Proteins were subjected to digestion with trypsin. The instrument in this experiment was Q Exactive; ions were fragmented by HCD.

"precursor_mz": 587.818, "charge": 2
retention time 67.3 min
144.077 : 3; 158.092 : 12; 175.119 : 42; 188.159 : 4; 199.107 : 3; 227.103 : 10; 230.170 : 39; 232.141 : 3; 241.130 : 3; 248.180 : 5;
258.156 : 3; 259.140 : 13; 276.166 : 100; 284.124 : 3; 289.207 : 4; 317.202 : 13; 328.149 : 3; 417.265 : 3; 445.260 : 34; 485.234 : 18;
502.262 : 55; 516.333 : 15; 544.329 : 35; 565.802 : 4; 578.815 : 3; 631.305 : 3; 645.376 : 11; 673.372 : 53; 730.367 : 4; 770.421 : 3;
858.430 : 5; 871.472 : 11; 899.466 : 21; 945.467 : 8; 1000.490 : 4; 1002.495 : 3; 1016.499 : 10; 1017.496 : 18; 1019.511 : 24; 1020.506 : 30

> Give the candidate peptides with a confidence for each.
(tmt)-SQVEPETR (prob. 99%)

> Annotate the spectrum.
158.092: y1-NH3 | 175.119: y1 | 199.107: internal EP-CO | 227.103: internal EP | 230.170: cleaved tag | 258.156: y2-H2O | 259.140: y2-NH3 | 276.166: y2 | 289.207: a1 | 317.202: b1 | 328.149: internal PET | 417.265: a2 | 445.260: b2 | 485.234: y4-NH3 | 502.262: y4 | 516.333: a3 | 544.329: b3 | 578.815: prec-H2O++ | 631.305: y5 | 645.376: a4 | 673.372: b4 | 730.367: y6 | 770.421: b5 | 858.430: y7 | 871.472: a6 | 899.466: b6